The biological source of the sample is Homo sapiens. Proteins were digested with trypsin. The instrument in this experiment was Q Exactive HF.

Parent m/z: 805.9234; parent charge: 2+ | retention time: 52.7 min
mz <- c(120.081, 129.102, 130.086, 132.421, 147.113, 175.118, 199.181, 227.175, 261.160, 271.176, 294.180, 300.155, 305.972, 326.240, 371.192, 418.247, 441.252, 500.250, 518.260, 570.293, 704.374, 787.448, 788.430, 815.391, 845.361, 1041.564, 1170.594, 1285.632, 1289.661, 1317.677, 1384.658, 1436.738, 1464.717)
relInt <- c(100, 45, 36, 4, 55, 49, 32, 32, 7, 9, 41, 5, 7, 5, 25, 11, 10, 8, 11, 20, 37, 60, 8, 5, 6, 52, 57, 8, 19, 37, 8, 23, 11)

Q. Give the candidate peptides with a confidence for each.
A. LLVVDRETDEFFK - very high

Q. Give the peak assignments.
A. immonium F at 120.081, y1-H2O at 129.102, y1-NH3 at 130.086, y1 at 147.113, a2 at 199.181, b2 at 227.175, y2 at 294.180, b3 at 326.240, y3 at 441.252, int(VDRE) at 500.250, y4 at 570.293, b9 at 1041.564, b10 at 1170.594, b11 at 1317.677, y11 at 1384.658, a12 at 1436.738, b12 at 1464.717

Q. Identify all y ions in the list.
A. y1, y2, y3, y4 and y11.

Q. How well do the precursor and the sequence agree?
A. The computed m/z is 805.9249; the error is therefore -1.8 ppm.

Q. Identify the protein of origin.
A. Na(+)/H(+) exchange regulatory cofactor NHE-RF1 (NHERF1, O14745), residues 228 to 240.